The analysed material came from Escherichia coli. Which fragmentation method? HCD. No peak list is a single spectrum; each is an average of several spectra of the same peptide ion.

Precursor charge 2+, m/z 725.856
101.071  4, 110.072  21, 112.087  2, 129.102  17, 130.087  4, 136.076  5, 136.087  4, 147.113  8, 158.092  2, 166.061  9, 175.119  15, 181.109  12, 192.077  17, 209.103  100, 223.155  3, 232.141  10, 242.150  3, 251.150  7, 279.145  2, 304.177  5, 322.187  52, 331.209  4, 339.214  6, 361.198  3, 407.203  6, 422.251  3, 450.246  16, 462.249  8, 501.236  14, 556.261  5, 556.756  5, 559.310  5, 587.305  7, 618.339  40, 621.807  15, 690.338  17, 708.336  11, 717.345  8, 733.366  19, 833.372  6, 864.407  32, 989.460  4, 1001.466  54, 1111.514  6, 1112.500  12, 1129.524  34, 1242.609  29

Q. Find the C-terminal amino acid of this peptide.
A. That is arginine (R).

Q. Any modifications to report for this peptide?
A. No modifications to list.

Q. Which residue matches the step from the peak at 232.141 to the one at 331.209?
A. A gap of 99.068 fits valine (V), residue mass 99.068.

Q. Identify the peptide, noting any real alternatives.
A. {"AHLQHMDGVMVGR": "firm, 99%"}

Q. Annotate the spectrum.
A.
ion	m/z
imm. Q	101.071
imm. H	110.072
imm. R-NH3	112.087
y1-NH3	158.092
y1	175.119
a2	181.109
b2	209.103
int(HL-CO)	223.155
y2	232.141
int(LQ)	242.150
int(HL)	251.150
b3-H2O	304.177
b3	322.187
y3	331.209
a4	422.251
b4	450.246
y4	462.249
y9^2	501.236
y10-H2O^2	556.261
y10-NH3^2	556.756
a5	559.310
b5	587.305
y6	618.339
y11^2	621.807
y12^2	690.338
precursor-NH3^2	717.345
y7	733.366
b7	833.372
y8	864.407
b9	989.460
y9	1001.466
y10-H2O	1111.514
y10-NH3	1112.500
y10	1129.524
y11	1242.609